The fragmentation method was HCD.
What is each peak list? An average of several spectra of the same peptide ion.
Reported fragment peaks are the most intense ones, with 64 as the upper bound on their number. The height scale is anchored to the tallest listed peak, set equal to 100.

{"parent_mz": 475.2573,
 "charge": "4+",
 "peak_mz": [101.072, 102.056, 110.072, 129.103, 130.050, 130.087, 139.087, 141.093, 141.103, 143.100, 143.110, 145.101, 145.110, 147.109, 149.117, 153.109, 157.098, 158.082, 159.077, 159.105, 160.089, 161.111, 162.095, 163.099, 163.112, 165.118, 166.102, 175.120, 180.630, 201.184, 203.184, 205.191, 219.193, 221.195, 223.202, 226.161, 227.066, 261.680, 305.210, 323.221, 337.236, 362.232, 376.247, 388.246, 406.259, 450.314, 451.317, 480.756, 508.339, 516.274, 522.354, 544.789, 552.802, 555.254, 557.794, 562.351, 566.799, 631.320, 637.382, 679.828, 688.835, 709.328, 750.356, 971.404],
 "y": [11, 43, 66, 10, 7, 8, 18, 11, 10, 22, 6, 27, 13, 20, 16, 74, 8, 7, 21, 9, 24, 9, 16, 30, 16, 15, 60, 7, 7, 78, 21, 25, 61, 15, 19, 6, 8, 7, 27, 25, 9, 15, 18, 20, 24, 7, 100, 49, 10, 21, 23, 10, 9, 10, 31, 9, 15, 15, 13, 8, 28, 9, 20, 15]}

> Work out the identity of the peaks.
y1 451.317
b6²⁺ 480.756
imm E 102.056
b8-H2O²⁺ 557.794
b10²⁺ 688.835
intact tag 305.210
b1 406.259
y2 522.354
b7²⁺ 516.274
b8²⁺ 566.799
b9²⁺ 631.320
y3 637.382
internal-PGRED 555.254
b10-H2O²⁺ 679.828
y2²⁺ 261.680
y1²⁺ 226.161

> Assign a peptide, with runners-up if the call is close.
[iTRAQ8plex]-TPGREDATEDAK[iTRAQ8plex] - 99%

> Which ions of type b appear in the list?
b1, b6, b7, b8, b9 and b10.

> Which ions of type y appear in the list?
y1, y2 and y3.

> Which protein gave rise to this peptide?
PTS system glucose-specific EIICB component (ptsG, P69786), residues 383 to 394.